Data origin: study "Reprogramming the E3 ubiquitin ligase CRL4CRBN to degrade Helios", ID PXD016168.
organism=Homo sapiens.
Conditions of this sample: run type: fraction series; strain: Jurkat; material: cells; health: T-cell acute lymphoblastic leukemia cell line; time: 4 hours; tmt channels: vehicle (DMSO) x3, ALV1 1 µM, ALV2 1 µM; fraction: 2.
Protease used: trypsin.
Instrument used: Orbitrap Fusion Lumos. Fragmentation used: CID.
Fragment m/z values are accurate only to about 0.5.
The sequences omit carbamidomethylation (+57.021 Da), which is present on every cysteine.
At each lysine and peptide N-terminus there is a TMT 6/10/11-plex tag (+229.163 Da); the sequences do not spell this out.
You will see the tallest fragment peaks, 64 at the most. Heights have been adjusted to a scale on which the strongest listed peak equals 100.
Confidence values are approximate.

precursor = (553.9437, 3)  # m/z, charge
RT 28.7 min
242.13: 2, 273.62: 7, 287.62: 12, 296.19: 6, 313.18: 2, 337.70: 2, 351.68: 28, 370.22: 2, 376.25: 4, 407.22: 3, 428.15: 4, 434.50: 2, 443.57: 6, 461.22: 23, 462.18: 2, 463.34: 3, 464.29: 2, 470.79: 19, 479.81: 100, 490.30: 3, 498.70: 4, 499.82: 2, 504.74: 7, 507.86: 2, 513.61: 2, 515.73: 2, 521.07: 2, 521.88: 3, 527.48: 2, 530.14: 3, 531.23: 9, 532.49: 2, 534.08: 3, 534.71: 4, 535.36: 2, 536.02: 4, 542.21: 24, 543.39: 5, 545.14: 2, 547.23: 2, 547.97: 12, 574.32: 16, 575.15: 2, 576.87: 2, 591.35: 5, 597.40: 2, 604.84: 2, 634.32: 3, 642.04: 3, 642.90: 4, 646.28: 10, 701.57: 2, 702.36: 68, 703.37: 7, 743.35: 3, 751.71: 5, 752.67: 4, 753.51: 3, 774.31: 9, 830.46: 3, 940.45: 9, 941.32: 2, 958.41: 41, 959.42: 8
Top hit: ACLQPSQDPQMR
Probability: 0.99
Modifications: only the fixed ones; Elemental formula: C65[13C]4H115N20[15N]O22S2; Theoretical neutral mass: 1658.8072 Da; Explained intensity: 70%; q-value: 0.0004; Source protein: Dynein axonemal assembly factor 5 (DNAAF5, Q86Y56); Position in protein: 611-622; Species: Homo sapiens; Residues the ladder does not order: A1-C2, P5-S6, P9-M11
Fragment ions:
| m/z | ion |
|---|---|
| 287.62 | b3++ |
| 351.68 | b4++ |
| 461.22 | b2 |
| 462.18 | b2 iso1 |
| 470.79 | y8-H2O++ |
| 479.81 | y8++ |
| 507.86 | b7++ |
| 531.23 | y4 |
| 547.97 | precursor-H2O+++ |
| 574.32 | b3 |
| 575.15 | b3 iso1 |
| 646.28 | y5 |
| 702.36 | b4 |
| 703.37 | b4 iso1 |
| 743.35 | b11++ |
| 774.31 | y6 |
| 940.45 | y8-H2O |
| 941.32 | y8-H2O iso1 |
| 958.41 | y8 |
| 959.42 | y8 iso1 |